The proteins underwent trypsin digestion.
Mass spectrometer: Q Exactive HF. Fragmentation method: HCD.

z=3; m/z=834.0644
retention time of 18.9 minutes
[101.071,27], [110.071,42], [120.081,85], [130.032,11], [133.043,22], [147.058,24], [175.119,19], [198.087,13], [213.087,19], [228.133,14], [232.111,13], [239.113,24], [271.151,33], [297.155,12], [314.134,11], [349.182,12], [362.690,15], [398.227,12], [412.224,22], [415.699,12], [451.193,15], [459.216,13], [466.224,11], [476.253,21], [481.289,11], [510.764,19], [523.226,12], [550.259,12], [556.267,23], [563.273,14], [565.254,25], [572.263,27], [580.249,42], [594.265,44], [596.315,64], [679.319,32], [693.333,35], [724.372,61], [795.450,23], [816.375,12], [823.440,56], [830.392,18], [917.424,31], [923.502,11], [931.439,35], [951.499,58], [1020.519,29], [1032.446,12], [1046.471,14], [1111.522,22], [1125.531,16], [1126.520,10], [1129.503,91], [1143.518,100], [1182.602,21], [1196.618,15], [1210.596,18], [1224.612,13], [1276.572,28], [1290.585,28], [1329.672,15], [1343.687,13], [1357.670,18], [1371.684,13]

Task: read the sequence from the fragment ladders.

The precursor ion (m/z 834.0644, charge 3+) has a neutral mass of 2499.171 Da.

Beginning at water plus a proton (19.018), read the y ions from the C-terminus:
y1 175.119: +156.101 = R
y3 349.182: +174.063 = perhaps S + S
y? 523.226: +174.044 = an unread stretch
y? 594.265: +71.039 = A
y? 693.333: +99.068 = V
y? 830.392: +137.059 = H
y? 931.439: +101.047 = T
y? 1046.471: +115.032 = D
y? 1143.518: +97.047 = P
y? 1290.585: +147.067 = F
Remainder from the last y ion to MH+: 1209.59 = an unread stretch

In the b series, reading runs from the N-terminus and begins at a proton (1.007):
b? 271.151: +270.144 = a gap that fits N + R (order open)
b? 481.289: +210.138 = a gap that fits L/I + P (order open)
b? 596.315: +115.026 = D
b? 724.372: +128.057 = Q
b? 823.440: +99.068 = V
b? 951.499: +128.059 = Q
b? 1111.522: +160.023 = C(+57.02)
b? 1210.596: +99.074 = V
b? 1357.670: +147.074 = F

So far the sequence reads <270.144><210.138>DQVQC[Carbamidomethyl]VFPDTHVA<174.044><174.063>R, with masses in place of the unread parts.

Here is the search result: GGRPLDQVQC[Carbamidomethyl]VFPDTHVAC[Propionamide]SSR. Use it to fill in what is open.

- GGR: calculated 270.144, observed 270.144
- PL: calculated 210.137, observed 210.138
- C[Propionamide]: calculated 174.046, observed 174.044
- SS: calculated 174.064, observed 174.063
The whole peptide comes to 2499.175 Da, against 2499.171 measured.

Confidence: 90%
Peak annotations:
  101.071 imm(Q)
  110.071 imm(H)
  120.081 imm(F)
  133.043 imm(C(cam))
  175.119 y1
  213.087 int(PD)
  228.133 int(QV)
  239.113 int(TH)
  271.151 b3
  314.134 int(PDT)
  349.182 y3
  362.690 b7²⁺
  412.224 b8²⁺
  415.699 y7²⁺
  451.193 int(PDTH)
  466.224 y8²⁺
  476.253 b9²⁺
  481.289 b5
  523.226 y4
  550.259 int(PDTHV)
  556.267 b10²⁺
  572.263 y10²⁺
  594.265 y5
  596.315 b6
  693.333 y6
  724.372 b7
  795.450 a8
  823.440 b8
  830.392 y7
  923.502 a9
  931.439 y8
  951.499 b9
  1046.471 y9
  1111.522 b10
  1143.518 y10
  1182.602 a11
  1210.596 b11
  1290.585 y11
  1329.672 a12
  1357.670 b12